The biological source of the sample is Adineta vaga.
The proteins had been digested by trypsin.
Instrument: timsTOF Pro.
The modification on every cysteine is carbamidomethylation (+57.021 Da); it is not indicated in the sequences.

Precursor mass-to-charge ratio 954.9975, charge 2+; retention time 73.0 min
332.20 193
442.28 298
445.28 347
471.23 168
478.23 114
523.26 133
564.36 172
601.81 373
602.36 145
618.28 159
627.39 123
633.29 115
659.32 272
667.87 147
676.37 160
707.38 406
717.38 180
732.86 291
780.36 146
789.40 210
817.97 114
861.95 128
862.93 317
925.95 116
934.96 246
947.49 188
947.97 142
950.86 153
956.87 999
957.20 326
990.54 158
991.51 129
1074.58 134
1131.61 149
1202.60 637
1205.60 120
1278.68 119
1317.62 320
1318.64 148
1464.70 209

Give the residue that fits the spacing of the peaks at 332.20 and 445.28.
Spacing 113.08 -> leucine or isoleucine (L/I), residue mass 113.08.

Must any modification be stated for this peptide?
Nope.

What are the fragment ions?
1202.60 = y11, 707.38 = b6, 601.81 = y11++, 445.28 = b4, 1317.62 = y12, 862.93 = y15++, 732.86 = y13++, 659.32 = y12++, 789.40 = y14++, 1464.70 = y13, 332.20 = b3, 676.37 = y6, 523.26 = internal FLFD, 478.23 = y4

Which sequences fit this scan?
AIFLFDPDAKDVVDTSR
Probability correct: 0.99

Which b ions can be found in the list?
b3, b4 and b6.

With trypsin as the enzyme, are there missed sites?
1 (after K10).

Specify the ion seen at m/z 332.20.
m/z 332.20 is labelled b3, which refers to the first 3 residues (AIF), charge 1+.